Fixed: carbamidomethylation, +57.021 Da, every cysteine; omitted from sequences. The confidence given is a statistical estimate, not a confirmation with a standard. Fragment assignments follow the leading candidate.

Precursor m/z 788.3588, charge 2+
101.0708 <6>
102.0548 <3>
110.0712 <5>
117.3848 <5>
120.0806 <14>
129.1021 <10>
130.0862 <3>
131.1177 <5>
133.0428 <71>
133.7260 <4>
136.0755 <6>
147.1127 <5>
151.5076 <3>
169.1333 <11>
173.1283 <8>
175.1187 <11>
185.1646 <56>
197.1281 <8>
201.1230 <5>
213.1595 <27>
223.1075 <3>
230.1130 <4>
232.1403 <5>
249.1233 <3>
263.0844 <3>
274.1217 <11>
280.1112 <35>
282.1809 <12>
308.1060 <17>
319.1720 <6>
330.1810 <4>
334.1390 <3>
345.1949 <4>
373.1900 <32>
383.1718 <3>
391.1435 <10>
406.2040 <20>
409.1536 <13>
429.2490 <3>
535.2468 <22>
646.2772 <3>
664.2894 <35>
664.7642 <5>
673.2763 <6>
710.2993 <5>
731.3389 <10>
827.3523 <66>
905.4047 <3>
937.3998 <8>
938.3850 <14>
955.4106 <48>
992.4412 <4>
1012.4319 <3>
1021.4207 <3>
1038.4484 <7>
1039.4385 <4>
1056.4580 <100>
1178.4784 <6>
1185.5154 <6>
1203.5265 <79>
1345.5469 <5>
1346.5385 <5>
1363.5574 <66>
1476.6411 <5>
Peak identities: {"y1": 175.1187, "y2": 232.1403, "y3": 319.1720, "y4": 406.2040, "y5": 535.2468, "y6": 664.2894, "y7": 827.3523, "y8": 955.4106, "y9": 1056.4580, "y10": 1203.5265, "y11": 1363.5574, "y12": 1476.6411, "b2": 213.1595, "b3": 373.1900, "y6-H2O": 646.2772, "y8-H2O": 937.3998, "y8-NH3": 938.3850, "y9-H2O": 1038.4484, "y9-NH3": 1039.4385, "y10-H2O": 1185.5154, "y11-H2O": 1345.5469, "y11-NH3": 1346.5385, "y11-H2O(2+)": 673.2763, "a2": 185.1646, "a3": 345.1949, "int. TQ": 230.1130, "int. FT": 249.1233, "int. LC": 274.1217, "int. CF-CO": 280.1112, "int. CF": 308.1060, "int. CFT-H2O": 391.1435, "int. CFT": 409.1536, "imm. Q": 101.0708, "imm. E": 102.0548, "imm. F": 120.0806, "imm. C(cam)": 133.0428, "imm. Y": 136.0755}
Call: VLCFTQYEESSGR (0.99)
Modified residues: only the fixed ones
Calculated mass: 1574.7035 Da
Precursor mass error: -0.3 ppm
Matched intensity: 85%
Bond coverage: 12 of 12
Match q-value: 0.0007
Source protein: Properdin (Cfp, P11680)
Location: 26-38
Taxon: Mus musculus
Precursor neutral mass: 1574.703 Da

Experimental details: organism=Mus musculus. Recorded for this sample: material: blood plasma. Proteolytic enzyme: trypsin. Ion dissociation was performed by HCD.